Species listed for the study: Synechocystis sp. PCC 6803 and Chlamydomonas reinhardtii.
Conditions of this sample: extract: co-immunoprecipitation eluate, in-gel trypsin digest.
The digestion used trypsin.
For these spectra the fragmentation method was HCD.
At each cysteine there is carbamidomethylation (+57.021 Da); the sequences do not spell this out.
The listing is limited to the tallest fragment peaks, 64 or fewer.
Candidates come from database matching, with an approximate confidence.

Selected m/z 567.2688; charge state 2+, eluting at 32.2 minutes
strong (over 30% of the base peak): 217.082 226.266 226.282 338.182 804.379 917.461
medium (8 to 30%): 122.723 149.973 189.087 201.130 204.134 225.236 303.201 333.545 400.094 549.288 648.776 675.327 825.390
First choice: SELENEEVGK
Confidence: very high, 99%
Alternative assignments: none
Mods: none
Monoisotopic mass: 1132.5248 Da
Error: -1.5 ppm
Explained intensity: 36%
Bonds covered: 5 of 9
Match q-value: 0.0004
Stretches of unproven order: S1-E2, N5-E7, G9-K10
Ions assigned:
ion	m/z
a2	189.087
y2	204.134
b2	217.082
y3	303.201
y6	675.327
y7	804.379
y8	917.461